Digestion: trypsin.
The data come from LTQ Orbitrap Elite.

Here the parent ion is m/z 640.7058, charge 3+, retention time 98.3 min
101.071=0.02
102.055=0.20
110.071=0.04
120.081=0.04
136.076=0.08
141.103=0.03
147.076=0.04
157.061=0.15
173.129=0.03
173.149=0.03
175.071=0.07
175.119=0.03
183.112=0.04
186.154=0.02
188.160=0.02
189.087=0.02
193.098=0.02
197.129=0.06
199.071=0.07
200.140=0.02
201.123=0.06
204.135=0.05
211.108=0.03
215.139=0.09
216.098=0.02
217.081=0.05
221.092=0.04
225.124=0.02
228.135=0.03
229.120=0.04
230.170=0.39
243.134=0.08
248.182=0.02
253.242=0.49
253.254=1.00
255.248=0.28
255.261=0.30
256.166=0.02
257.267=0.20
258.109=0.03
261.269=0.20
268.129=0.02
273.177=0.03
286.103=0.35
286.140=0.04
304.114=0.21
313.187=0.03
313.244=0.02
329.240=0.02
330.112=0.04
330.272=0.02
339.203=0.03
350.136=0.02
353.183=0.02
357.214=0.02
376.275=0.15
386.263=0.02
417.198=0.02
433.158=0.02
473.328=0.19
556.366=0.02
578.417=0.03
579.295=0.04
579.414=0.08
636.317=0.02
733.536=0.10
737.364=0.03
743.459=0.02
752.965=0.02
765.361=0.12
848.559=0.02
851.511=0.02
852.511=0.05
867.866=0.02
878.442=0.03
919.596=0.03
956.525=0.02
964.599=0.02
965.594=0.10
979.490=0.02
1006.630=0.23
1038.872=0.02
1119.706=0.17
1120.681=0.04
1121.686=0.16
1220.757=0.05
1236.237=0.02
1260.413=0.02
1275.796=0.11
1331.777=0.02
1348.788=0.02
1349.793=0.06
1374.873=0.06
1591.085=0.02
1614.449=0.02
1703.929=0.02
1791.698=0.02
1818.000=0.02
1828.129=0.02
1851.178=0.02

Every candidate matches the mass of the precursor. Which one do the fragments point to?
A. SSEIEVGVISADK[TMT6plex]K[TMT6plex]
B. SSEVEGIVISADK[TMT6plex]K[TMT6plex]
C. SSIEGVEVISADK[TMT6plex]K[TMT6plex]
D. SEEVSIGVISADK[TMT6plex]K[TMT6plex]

A, sequence SSEIEVGVISADK[TMT6plex]K[TMT6plex].

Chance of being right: 99%
Annotation: 376.275: y_1+ +K[TMT6plex] | 733.536: y_2+ +K[TMT6plex] | 848.559: y_3+ +D | 919.596: y_4+ +A | 1006.630: y_5+ +S | 1119.706: y_6+ +I | 1275.796: y_8+ +GV | 1374.873: y_9+ +V | 175.071: b_2+ +SS | 304.114: b_3+ +E | 417.198: b_4+ +I | 743.459: y_10-H2O++ | 157.061: b_2-H2O+ | 286.103: b_3-H2O+ | 147.076: a_2+ | 256.166: int VGV | 268.129: int EVG-H2O | 286.140: int EVG | 357.214: int GVIS | 102.055: imm(E) | 230.170: tag ion